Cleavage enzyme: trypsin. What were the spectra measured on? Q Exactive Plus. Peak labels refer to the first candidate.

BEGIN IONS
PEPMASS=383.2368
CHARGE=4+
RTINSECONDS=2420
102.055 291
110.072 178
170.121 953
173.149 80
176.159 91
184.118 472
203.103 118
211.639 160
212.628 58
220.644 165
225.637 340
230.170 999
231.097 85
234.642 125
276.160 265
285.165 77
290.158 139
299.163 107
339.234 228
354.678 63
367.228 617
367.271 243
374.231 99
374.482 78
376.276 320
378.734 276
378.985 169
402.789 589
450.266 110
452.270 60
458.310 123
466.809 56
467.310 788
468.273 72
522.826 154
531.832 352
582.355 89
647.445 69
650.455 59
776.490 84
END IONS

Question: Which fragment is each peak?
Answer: [(230.17, "cleaved tag"), (467.31, "y_4++"), (367.23, "b_1"), (402.79, "y_3++"), (184.12, "b_1++"), (531.83, "y_5++"), (225.64, "b_2-H2O++"), (376.28, "y_1"), (102.06, "imm(E)"), (378.73, "p-H2O++++"), (367.27, "y_2++"), (339.23, "a_1"), (110.07, "imm(H)"), (378.99, "p-NH3++++"), (522.83, "y_5-H2O++"), (290.16, "b_3-H2O++"), (234.64, "b_2++"), (458.31, "y_4-H2O++"), (203.10, "int. TE-CO"), (450.27, "b_2-H2O"), (299.16, "b_3++"), (582.36, "y_6++"), (231.10, "int. TE"), (468.27, "b_2"), (354.68, "b_4-H2O++")]

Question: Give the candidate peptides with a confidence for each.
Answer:
1) [+229.1629]-HTEEAK[+229.1629]K[+229.1629]	99%